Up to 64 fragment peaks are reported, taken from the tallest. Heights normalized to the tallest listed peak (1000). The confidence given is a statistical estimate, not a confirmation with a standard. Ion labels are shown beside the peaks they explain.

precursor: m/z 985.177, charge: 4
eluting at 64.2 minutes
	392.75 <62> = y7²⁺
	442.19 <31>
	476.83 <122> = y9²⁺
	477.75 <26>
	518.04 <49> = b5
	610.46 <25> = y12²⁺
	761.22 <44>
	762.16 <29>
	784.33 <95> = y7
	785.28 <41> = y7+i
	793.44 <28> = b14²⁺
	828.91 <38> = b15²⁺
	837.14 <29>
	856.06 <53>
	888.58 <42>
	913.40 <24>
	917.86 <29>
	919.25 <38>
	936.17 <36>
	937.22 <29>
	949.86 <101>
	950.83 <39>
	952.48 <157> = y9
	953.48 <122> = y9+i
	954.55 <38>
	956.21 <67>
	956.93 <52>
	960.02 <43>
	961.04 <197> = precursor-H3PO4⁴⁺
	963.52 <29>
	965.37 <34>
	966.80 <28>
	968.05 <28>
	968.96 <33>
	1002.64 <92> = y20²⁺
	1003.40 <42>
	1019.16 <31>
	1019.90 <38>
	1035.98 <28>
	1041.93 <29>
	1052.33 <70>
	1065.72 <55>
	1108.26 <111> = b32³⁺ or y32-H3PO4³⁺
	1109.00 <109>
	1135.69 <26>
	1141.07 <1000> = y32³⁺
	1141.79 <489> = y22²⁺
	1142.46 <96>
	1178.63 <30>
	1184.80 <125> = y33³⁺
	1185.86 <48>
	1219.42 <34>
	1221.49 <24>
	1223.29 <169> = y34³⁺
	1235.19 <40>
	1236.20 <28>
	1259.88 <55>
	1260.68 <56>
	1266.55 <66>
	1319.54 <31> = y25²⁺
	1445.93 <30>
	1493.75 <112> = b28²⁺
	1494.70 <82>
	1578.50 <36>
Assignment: AAEDMPEAEQDLERAPT[Phospho]PGGGHPDS[Phospho]PGLPAPAGQQQR [fairly confident]
Chemical formula: C157H247N49O64P2S
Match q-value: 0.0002
Protein match: Amyloid-beta A4 precursor protein-binding family A member 1 (Apba1, B2RUJ5)
Organism: Mus musculus
Neutral mass: 3936.679 Da
Residues the ladder does not order: A1-E3, P6-L12, E13-R14, P16-T17, P18-S25, P26-L28, P29-A30, P31-R37

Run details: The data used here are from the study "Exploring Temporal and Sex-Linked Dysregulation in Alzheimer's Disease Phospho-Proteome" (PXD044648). Origin (species): Mus musculus. Conditions of this sample: material: hippocampus; time: 9 months of age; extract: TiO2-enriched phosphopeptides. The protease here was trypsin. Instrument: LTQ Orbitrap Elite (fragmentation by CID). Expect fragment mass errors of up to 0.5 m/z.